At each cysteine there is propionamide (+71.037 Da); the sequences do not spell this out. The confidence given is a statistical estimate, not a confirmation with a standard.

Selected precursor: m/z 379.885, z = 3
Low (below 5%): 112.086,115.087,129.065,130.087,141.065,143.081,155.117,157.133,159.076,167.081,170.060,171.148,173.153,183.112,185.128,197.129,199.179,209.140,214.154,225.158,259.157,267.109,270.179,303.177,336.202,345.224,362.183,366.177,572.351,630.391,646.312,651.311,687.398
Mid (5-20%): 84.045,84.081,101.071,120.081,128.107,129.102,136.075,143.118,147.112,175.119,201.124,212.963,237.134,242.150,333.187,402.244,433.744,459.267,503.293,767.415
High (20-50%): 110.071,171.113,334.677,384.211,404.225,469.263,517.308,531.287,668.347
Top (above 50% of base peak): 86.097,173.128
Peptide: TVAVVHEVQR (confidence 0.99)
Calculated mass: 1136.6302 Da; Backbone bonds with an ion: 8 of 9; Order taken from the database: T1-V2
Assignments: 175.119 is y1 | 303.177 is y2 | 402.244 is y3 | 531.287 is y4 | 668.347 is y5 | 334.677 is y5²⁺ | 767.415 is y6 | 384.211 is y6²⁺ | 433.744 is y7²⁺ | 469.263 is y8²⁺ | 201.124 is b2 | 183.112 is b2-H2O | 173.128 is a2 | 143.118 is int(VA-CO) | 171.113 is int(VA) | 209.140 is int(VH-CO) | 237.134 is int(VH) | 267.109 is int(HE) | 270.179 is int(VAV) | 336.202 is int(VVH) | 366.177 is int(VHE) | 84.045 is immonium E-H2O | 101.071 is immonium Q | 110.071 is immonium H | 112.086 is immonium R-NH3

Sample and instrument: The sample analysed here came from Bos taurus. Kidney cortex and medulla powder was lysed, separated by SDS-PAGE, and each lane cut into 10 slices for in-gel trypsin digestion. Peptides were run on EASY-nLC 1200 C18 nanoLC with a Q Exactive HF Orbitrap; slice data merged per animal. Sample details: strain: German Holstein; material: kidney cortex and medulla; medium: total mixed ration, 15% crude protein. The sample was digested using trypsin. Measured on Q Exactive HF.